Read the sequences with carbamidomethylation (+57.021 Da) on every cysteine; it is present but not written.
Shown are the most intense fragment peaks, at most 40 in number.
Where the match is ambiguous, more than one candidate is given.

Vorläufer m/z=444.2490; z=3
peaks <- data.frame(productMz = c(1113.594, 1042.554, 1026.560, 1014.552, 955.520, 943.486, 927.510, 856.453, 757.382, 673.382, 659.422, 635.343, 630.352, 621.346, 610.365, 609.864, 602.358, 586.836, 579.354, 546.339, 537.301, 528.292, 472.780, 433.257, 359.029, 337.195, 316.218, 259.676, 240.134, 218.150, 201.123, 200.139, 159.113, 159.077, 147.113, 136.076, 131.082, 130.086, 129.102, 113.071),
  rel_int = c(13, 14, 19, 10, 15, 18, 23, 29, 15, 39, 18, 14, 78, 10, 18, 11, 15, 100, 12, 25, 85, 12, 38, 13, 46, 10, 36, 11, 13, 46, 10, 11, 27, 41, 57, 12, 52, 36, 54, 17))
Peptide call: ASVEERITQVAK (near certain)
Mods: none
Calculated monoisotopic mass: 1329.7252 Da
Precursor mass error: -0.0 ppm
Backbone bonds with an ion: 7 of 11
Residues whose order the peaks leave open: E5-Q9
Ions assigned: 586.84 y10++, 537.30 y9++, 630.35 y11++, 147.11 y1+, 129.10 y1-H2O+, 131.08 a2+, 218.15 y2+, 159.08 b2+, 472.78 y8++, 130.09 y1-NH3+, 159.11 y3++, 240.13 b3-H2O+, 1113.59 b10+, 528.29 y9-H2O++, 200.14 y2-H2O+, 621.35 y11-H2O++, 201.12 y2-NH3+

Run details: Source species: Homo sapiens. Experimental condition: strain: U2OS; treatment: hydroxyurea; time: 24 h; extract: His10-SUMO-2 conjugate purification (denaturing). enzyme=trypsin. The fragments were produced by HCD.